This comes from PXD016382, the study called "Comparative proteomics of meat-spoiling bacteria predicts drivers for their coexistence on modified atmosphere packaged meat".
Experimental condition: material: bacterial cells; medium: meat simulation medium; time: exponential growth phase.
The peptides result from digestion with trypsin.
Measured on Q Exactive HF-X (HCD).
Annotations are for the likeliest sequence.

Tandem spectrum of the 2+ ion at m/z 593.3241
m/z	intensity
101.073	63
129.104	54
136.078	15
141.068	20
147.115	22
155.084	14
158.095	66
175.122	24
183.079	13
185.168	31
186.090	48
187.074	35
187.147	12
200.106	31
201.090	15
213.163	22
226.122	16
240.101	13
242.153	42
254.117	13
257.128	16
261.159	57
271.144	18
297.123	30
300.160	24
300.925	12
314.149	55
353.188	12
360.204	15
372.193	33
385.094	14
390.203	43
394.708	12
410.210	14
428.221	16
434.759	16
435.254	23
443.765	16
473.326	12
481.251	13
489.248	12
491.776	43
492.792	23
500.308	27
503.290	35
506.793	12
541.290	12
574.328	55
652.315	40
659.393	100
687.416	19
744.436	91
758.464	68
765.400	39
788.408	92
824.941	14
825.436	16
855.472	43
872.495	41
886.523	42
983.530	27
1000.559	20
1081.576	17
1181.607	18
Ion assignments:
744.436 → y7
158.095 → a2
101.073 → immonium Q
261.159 → y2
314.149 → b3
574.328 → y5
129.104 → y1-H2O
186.090 → b2
855.472 → y8-NH3
491.776 → y9-H2O²⁺
390.203 → y3
242.153 → internal-GLA
872.495 → y8
503.290 → y4
372.193 → y3-H2O
297.123 → b3-NH3
983.530 → y9-NH3
147.115 → y1
1000.559 → y9
687.416 → y6
428.221 → internal-AIEN
Best hit: NAQQGLAIENK
Confidence: 0.99
Modifications: none
Formula: C49H84N16O18
Calculated mass: 1184.6149 Da
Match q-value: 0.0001
Protein: DUF916 and DUF3324 domain-containing protein (RAK27_13210, A0AAW9K4E7)
Residues: 163-173
Species: Carnobacterium maltaromaticum
Measured neutral mass: 1184.634 Da